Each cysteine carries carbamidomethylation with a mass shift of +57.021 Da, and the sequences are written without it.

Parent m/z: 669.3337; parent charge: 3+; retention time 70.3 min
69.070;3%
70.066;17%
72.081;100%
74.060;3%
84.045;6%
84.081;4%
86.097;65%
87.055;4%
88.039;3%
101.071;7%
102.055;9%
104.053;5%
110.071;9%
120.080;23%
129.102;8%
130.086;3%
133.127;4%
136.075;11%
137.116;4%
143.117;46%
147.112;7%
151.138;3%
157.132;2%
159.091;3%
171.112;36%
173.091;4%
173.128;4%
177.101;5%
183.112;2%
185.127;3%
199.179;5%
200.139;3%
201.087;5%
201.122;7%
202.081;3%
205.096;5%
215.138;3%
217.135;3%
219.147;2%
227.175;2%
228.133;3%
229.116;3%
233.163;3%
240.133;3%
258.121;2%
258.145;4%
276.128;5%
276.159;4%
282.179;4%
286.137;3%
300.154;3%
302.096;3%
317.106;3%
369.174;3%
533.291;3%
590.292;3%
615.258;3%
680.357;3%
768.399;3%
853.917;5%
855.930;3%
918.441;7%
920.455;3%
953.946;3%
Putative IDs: {"VAEGDLIEHFSQFGTVEK": "high, 90%"}
Calculated mass: 2004.9793 Da
Bonds covered: 6 of 17
Source protein: Heterogeneous nuclear ribonucleoprotein A0 (HNRNPA0, Q13151)
Protein's organism: Homo sapiens
Neutral mass: 2004.979 Da
Residues whose order the peaks leave open: V1-A2, G4-E8, H9-Q12, G14-E17
Peak assignments: 72.081 immonium V; 74.060 y1++; 84.045 immonium E-H2O; 84.081 immonium K-NH3; 86.097 immonium L/I; 88.039 immonium D; 101.071 immonium Q; 102.055 immonium E; 110.071 immonium H; 120.080 immonium F; 129.102 y1-H2O; 130.086 y1-NH3; 143.117 a2; 147.112 y1; 171.112 b2; 173.091 int(AE-CO); 173.128 int(TV-CO); 177.101 int(FG-CO); 183.112 int(TV-H2O); 199.179 int(LI-CO); 201.087 int(AE); 201.122 int(TV); 205.096 int(FG); 227.175 int(LI); 229.116 int(DL); 258.145 y2-H2O; 286.137 int(GDL); 300.154 b3; 302.096 int(EGD); 533.291 y5; 590.292 y10++; 680.357 y6; 853.917 y15++; 918.441 y16++

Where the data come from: The origin of the sample is Homo sapiens. Conditions of this sample: strain: U2OS; material: cells; method: SILAC labelling, Q Exactive. Fragmented by HCD.